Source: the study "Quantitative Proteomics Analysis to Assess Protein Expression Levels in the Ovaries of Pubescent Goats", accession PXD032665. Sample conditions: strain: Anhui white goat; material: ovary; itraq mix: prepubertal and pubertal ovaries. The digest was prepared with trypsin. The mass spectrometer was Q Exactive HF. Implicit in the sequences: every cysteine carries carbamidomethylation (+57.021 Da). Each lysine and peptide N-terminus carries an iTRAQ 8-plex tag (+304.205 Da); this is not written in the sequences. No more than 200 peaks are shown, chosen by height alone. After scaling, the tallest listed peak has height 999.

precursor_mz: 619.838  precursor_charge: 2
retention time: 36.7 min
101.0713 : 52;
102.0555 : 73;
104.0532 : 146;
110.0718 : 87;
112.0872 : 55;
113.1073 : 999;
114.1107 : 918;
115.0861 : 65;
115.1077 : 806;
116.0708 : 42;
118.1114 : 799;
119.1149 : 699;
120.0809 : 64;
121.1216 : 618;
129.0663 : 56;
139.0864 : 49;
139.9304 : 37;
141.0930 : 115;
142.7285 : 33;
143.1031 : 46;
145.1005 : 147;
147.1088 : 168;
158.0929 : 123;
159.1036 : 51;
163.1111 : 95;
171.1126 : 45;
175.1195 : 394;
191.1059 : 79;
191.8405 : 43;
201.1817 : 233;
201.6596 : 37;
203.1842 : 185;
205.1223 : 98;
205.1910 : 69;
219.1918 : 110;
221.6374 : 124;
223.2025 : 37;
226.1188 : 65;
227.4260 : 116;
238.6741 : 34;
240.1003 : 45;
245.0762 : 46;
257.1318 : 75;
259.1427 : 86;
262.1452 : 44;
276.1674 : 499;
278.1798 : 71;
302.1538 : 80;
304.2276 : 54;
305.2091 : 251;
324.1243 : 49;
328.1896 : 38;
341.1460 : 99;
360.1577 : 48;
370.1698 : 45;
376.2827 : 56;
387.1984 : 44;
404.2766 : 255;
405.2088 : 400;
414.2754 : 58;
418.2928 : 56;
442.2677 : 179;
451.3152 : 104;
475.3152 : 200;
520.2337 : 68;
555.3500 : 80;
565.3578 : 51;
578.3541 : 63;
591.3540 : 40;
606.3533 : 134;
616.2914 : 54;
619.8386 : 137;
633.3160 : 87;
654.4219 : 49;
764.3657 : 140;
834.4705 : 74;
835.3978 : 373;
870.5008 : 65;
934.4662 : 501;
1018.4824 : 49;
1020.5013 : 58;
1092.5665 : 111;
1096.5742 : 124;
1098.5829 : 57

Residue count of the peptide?
The peptide has 8 residues.

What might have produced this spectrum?
VAMIDETR
Est. probability: 99%

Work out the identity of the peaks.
{"113.1073": "reporter", "114.1107": "reporter", "115.1077": "reporter", "118.1114": "reporter", "119.1149": "reporter", "121.1216": "reporter", "276.1674": "y2", "405.2088": "y3", "175.1195": "y1", "835.3978": "y7", "404.2766": "b1", "475.3152": "b2", "104.0532": "imm. M", "764.3657": "y6", "619.8386": "p²⁺", "606.3533": "b3", "158.0929": "y1-NH3", "633.3160": "y5", "259.1427": "y2-NH3", "834.4705": "b5", "102.0555": "imm. E", "520.2337": "y4", "578.3541": "a3", "376.2827": "a1", "112.0872": "imm. R-NH3", "616.2914": "y5-NH3", "360.1577": "internal-MID", "387.1984": "y3-H2O"}